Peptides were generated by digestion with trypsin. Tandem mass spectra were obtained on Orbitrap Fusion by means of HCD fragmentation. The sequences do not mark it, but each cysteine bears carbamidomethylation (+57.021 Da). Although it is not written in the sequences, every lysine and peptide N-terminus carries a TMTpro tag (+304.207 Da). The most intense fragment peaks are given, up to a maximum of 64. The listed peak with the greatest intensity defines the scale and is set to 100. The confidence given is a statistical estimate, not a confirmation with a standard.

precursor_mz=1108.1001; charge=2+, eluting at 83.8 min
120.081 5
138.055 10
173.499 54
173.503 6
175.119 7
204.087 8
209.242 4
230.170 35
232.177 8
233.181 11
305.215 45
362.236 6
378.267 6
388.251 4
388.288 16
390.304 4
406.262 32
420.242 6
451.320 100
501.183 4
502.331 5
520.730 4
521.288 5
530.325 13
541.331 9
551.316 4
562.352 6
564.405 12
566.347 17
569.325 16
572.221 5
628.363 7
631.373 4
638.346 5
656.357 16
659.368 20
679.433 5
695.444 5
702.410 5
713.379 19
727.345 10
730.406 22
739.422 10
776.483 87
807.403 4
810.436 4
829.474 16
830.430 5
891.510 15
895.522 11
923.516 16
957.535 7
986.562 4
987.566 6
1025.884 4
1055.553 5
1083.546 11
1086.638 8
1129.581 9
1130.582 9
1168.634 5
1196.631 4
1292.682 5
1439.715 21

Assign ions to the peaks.
305.215	whole tag
378.267	a_1
406.262	b_1
451.320	y_1
541.331	a_2
551.316	b_2-H2O
566.347	y_2
569.325	b_2
628.363	a_3
638.346	b_3-H2O
656.357	b_3
679.433	y_3
713.379	b_4
727.345	PICLQD internal
776.483	y_4
810.436	b_5
891.510	y_5
895.522	a_6
923.516	b_6
1055.553	a_7
1083.546	b_7
1168.634	a_8
1196.631	b_8
1292.682	y_8
1439.715	b_10

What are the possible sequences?
TYSGPICLQDPLDK
Confidence in the match: 0.99

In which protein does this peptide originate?
Netrin receptor UNC5D (Unc5d, F1LW30), residues 456 to 469; the same sequence is also encoded elsewhere (other genes: 1).

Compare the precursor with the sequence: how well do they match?
Computed m/z 1108.0999, giving +0.2 ppm error.

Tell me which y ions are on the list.
y1, y2, y3, y4, y5 and y8.

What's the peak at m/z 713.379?
For m/z 713.379, the assignment is b_4: the first 4 residues (TYSG), charge 1+.